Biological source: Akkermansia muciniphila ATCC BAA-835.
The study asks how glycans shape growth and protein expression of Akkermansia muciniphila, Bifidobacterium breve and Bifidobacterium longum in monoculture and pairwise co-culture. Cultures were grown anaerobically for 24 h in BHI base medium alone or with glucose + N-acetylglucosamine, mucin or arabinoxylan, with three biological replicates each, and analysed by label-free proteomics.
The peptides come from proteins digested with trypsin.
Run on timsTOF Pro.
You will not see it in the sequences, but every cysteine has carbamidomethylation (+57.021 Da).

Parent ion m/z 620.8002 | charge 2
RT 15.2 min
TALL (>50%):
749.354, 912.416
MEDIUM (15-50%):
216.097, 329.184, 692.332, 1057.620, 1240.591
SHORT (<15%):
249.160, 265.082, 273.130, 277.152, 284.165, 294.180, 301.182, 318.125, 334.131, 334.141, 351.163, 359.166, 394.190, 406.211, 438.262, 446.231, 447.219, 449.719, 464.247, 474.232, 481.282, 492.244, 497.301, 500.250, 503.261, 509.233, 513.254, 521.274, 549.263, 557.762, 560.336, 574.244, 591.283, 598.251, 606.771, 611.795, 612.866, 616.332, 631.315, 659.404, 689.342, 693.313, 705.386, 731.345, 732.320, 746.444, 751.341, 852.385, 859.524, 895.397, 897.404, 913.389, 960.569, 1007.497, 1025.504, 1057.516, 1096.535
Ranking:
* SGALYGTWTER: 0.99
Mods: none | Elemental formula: C55H81N15O18 | Monoisotopic mass: 1239.5884 Da | Bond coverage: 6 of 10 | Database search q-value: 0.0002 | Protein: Outer membrane autotransporter barrel domain protein (Amuc_0687, B2UPY9) | Location: 891-901 | Neutral mass: 1239.586 Da | Cleavage: one end was not made by the enzyme | Order not shown by the fragments: S1-G2, W8-R11
Fragment ions: 591.28: y4, 692.33: y5, 749.35: y6, 912.42: y7, 1025.50: y8, 513.25: y8^2+, 1096.54: y9, 216.10: b3, 329.18: b4, 492.24: b5, 549.26: b6, 731.35: y6-H2O, 732.32: y6-NH3, 895.40: y7-NH3, 1007.50: y8-H2O, 474.23: b5-H2O, 464.25: a5, 611.80: p-H2O^2+, 1240.59: p, 249.16: internal LY-CO, 277.15: internal LY